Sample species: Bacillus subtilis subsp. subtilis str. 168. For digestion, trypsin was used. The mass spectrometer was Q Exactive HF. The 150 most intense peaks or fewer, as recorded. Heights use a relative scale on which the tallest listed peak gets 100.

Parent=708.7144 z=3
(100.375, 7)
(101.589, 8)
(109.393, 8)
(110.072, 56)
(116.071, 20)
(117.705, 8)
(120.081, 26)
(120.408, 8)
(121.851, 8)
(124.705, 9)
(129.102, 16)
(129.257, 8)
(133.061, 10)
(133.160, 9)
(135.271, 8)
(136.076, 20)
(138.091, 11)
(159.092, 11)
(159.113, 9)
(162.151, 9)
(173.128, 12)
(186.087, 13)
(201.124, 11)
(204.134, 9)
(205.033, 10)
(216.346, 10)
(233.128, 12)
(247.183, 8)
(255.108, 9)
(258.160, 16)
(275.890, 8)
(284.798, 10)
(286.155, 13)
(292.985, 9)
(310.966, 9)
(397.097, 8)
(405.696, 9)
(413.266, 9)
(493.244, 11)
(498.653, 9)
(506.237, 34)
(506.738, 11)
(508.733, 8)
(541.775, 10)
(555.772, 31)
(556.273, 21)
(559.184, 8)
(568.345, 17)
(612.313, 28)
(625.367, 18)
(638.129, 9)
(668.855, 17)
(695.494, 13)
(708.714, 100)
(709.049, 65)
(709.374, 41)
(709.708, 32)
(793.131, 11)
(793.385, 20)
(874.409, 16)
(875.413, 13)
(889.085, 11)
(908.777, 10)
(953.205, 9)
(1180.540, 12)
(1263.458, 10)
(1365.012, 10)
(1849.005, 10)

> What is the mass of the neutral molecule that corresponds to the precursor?
It is 2123.121 Da, since (m/z − 1.00728) × 3 gives that value.

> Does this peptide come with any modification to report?
None to report.

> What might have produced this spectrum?
MRQETLDHVLLYGPPGLGK
Est. probability: 0.99
Could also be: -

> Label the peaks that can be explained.
m/z 110.07: imm. H
m/z 129.10: y1-H2O
m/z 136.08: imm. Y
m/z 159.11: y3 2+
m/z 204.13: y2
m/z 506.24: b8 2+
m/z 506.74: b8 2+ isotope
m/z 555.77: b9 2+
m/z 556.27: b9 2+ isotope
m/z 568.35: y6
m/z 612.31: b10 2+
m/z 625.37: y7
m/z 668.86: b11 2+
m/z 708.71: precursor 3+
m/z 709.05: precursor 3+ isotope
m/z 874.41: b7
m/z 875.41: b7 isotope

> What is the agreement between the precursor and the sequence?
Computed m/z 708.7139, giving +0.8 ppm error.